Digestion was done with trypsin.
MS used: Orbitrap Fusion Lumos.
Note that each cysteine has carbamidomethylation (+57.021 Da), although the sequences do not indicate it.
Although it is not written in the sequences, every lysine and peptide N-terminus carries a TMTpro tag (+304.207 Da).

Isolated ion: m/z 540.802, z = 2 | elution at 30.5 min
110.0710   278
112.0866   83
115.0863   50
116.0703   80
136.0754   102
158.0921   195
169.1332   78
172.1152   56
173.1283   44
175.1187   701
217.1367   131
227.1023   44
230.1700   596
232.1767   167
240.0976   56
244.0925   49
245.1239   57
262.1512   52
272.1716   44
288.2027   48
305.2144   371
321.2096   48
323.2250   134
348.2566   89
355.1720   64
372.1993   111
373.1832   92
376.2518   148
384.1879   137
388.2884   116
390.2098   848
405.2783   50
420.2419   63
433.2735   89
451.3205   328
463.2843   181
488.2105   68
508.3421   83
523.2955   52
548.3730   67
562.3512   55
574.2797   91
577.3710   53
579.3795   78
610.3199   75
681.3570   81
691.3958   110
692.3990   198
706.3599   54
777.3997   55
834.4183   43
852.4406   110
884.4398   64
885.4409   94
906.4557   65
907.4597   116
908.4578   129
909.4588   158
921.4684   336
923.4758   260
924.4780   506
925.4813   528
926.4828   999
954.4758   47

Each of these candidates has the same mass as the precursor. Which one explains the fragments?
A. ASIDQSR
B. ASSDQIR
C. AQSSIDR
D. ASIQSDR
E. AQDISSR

Final answer: A, ASIDQSR.

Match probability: 0.98
What each peak is:
112.0866 → R-NH3 immonium
158.0921 → y1-NH3
175.1187 → y1
245.1239 → y2-NH3
262.1512 → y2
305.2144 → whole tag
348.2566 → a1
372.1993 → y3-H2O
373.1832 → y3-NH3
376.2518 → b1
390.2098 → y3
463.2843 → b2
488.2105 → y4-NH3
548.3730 → a3
691.3958 → b4